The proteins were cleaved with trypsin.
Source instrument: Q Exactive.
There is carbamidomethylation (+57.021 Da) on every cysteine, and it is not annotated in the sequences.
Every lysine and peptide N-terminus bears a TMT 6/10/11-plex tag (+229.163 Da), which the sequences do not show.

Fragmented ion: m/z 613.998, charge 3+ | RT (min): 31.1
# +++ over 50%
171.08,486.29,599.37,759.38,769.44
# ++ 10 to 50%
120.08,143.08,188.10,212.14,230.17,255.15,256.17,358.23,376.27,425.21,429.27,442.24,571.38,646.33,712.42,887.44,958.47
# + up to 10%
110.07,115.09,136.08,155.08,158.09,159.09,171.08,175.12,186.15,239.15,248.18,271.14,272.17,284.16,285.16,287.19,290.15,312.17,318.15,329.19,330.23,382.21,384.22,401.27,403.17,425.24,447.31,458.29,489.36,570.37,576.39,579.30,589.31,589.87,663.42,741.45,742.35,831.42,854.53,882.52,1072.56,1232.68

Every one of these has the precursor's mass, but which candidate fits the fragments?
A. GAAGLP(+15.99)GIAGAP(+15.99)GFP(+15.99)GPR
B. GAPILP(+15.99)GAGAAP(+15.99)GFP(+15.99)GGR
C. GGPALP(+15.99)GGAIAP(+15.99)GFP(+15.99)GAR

A.

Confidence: 90%
Fragment ions: 115.09 is int AA-CO, 120.08 is immonium F, 143.08 is int AA, 155.08 is int GP, 158.09 is y1-NH3, 171.08 is int P(+15.99)G, 175.12 is y1, 230.17 is tag ion, 255.15 is y2-NH3, 272.17 is y2, 284.16 is int GLP(+15.99), 287.19 is b1, 312.17 is y3-NH3, 318.15 is int P(+15.99)GF, 329.19 is y3, 330.23 is a2, 358.23 is b2, 401.27 is a3, 425.21 is y4-NH3, 429.27 is b3, 442.24 is y4, 458.29 is a4, 486.29 is b4, 571.38 is a5, 589.31 is y5, 599.37 is b5, 646.33 is y6, 712.42 is b6, 741.45 is a7, 742.35 is y7-NH3, 759.38 is y7, 769.44 is b7, 854.53 is a8, 882.52 is b8, 887.44 is y9, 958.47 is y10